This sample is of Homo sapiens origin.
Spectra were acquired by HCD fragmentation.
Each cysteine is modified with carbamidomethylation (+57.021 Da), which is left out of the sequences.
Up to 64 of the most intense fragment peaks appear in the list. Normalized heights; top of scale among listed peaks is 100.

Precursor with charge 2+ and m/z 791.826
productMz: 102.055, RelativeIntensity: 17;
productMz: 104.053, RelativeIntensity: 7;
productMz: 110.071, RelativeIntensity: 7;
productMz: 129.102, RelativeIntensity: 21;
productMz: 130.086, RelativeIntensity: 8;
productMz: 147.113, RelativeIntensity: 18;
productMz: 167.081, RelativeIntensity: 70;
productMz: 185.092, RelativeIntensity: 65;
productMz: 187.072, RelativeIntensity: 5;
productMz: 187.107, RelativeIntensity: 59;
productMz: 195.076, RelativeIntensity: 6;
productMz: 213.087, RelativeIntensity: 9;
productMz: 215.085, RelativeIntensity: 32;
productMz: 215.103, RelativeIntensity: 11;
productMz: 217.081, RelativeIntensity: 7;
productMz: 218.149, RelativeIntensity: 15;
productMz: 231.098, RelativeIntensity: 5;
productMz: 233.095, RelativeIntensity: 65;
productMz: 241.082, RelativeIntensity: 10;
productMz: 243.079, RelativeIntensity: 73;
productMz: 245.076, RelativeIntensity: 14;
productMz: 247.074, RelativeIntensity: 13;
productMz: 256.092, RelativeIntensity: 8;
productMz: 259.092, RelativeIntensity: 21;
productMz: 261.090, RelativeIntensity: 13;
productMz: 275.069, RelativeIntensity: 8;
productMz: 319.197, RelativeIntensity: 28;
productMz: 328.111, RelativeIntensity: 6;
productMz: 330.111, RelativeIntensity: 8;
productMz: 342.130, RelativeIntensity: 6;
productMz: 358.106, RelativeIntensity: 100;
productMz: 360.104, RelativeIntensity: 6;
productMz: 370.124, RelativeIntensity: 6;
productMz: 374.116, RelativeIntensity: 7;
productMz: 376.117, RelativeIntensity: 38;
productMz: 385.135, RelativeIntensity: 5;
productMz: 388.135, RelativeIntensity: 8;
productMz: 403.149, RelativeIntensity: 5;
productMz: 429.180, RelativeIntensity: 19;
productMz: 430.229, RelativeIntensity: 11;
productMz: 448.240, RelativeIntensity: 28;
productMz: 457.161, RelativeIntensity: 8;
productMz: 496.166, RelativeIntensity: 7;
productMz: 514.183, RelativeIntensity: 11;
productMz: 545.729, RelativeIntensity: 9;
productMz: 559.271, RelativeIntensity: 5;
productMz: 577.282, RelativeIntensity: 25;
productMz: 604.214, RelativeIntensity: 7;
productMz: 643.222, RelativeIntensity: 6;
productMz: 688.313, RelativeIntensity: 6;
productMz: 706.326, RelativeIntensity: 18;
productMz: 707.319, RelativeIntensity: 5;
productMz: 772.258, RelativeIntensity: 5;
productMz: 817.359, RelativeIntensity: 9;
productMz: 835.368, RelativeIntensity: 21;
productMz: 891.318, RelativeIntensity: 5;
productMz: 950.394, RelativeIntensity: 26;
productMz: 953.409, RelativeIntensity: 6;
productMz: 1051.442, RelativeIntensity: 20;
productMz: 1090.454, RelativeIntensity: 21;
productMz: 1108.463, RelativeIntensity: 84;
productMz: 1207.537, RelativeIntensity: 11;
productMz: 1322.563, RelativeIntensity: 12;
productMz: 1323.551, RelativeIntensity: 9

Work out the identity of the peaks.
147.11 → y1
218.15 → y2
319.20 → y3
448.24 → y4
577.28 → y5
706.33 → y6
835.37 → y7
950.39 → y8
1051.44 → y9
1108.46 → y10
1207.54 → y11
1322.56 → y12
261.09 → b2
376.12 → b3
129.10 → y1-H2O
130.09 → y1-NH3
430.23 → y4-H2O
559.27 → y5-H2O
688.31 → y6-H2O
817.36 → y7-H2O
1090.45 → y10-H2O
545.73 → y10-H2O^2
243.08 → b2-H2O
358.11 → b3-H2O
102.06 → a1
233.10 → a2
187.11 → int DV-CO
213.09 → int ET-H2O
215.10 → int DV
217.08 → int TD
231.10 → int ET
241.08 → int EE-H2O
245.08 → int DE
247.07 → int MD
259.09 → int EE
370.12 → int EEE-H2O
374.12 → int DEE
388.14 → int EEE
403.15 → int GTDE
104.05 → imm. M

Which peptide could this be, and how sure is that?
EMDVGTDEEEETAK
Match confidence: very strong

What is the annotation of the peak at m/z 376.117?
m/z 376.117 = b3; the first 3 residues (EMD), charge 1+.

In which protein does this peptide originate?
Endoplasmin (HSP90B1, P14625), residues 781 to 794.

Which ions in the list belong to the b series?
b2 and b3.

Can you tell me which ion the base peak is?
The m/z 358.106 peak is b3-H2O, meaning the first 3 residues (EMD), charge 1+ after loss of water.